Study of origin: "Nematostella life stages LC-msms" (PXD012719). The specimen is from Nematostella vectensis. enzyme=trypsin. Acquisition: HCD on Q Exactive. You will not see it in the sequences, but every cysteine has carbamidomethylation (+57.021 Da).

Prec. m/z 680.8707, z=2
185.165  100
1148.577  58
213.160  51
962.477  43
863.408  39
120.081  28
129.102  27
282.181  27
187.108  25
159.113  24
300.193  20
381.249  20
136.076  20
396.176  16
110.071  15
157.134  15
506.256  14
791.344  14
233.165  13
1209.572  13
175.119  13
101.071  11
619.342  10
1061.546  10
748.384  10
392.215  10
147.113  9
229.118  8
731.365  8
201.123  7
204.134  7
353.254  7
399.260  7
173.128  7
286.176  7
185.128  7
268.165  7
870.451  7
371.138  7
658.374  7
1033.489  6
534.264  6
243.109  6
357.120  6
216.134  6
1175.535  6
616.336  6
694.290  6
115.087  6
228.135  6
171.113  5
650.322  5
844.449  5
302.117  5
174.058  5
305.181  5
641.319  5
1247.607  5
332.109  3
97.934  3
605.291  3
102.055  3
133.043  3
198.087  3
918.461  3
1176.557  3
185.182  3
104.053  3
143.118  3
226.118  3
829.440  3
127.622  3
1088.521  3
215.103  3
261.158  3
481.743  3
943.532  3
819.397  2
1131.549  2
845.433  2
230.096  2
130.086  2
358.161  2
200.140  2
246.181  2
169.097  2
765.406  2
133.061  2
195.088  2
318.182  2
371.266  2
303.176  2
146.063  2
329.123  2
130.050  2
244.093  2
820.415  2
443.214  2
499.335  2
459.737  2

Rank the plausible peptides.
LVSVVDELNSTGK (confident, 99%)

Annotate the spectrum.
102.055 is immonium E, 129.102 is y(1)-H2O, 130.086 is y(1)-NH3, 147.113 is y(1), 185.165 is a(2), 187.108 is y(2)-NH3, 200.140 is int(LN-CO), 204.134 is y(2), 213.160 is b(2), 215.103 is int(VD), 228.135 is int(LN), 268.165 is int(VSV-H2O), 282.181 is b(3)-H2O, 286.176 is int(VSV), 300.193 is b(3), 305.181 is y(3), 358.161 is int(DEL), 371.266 is a(4), 381.249 is b(4)-H2O, 392.215 is y(4), 399.260 is b(4), 443.214 is int(VVDE), 481.743 is y(9)++, 506.256 is y(5), 619.342 is y(6), 748.384 is y(7), 863.408 is y(8), 962.477 is y(9), 1061.546 is y(10), 1131.549 is y(11)-NH3, 1148.577 is y(11)

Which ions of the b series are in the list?
b2, b3 and b4.

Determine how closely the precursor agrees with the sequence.
m/z calculated: 680.8696. Resulting error: +1.7 ppm.